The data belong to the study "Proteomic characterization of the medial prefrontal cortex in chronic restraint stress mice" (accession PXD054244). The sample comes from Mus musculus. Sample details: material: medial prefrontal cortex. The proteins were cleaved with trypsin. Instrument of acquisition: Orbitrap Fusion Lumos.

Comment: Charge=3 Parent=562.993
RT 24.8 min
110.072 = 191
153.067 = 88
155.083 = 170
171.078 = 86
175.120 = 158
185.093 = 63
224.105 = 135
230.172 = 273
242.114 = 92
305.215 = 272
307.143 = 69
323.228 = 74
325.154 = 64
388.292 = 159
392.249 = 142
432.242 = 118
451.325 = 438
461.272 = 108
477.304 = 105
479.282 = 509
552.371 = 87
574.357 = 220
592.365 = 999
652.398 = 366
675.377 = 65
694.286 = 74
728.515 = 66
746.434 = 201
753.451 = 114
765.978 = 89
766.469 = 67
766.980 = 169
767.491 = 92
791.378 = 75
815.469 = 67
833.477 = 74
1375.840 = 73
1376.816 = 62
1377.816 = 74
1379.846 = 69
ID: (tmtpro)-SSLPGSTTSNK(tmtpro) (0.99)
Molecular formula: C59[13C]14H125N15[15N]4O25
Intensity explained: 61%
Cleavages seen: 8 of 10
Source protein: Trinucleotide repeat-containing gene 6B protein (Tnrc6b, Q8BKI2)
Protein's organism: Mus musculus
Precursor neutral mass: 1685.957 Da
Assignments: internal-PG at 155.083 | internal-PGS-H2O at 224.105 | internal-PGS at 242.114 | tag ion at 305.215 | b1 at 392.249 | y1 at 451.325 | b2-H2O at 461.272 | b2 at 479.282 | b3-H2O at 574.357 | b3 at 592.365 | y3 at 652.398 | b5 at 746.434 | y4 at 753.451 | b6-H2O at 815.469 | b6 at 833.477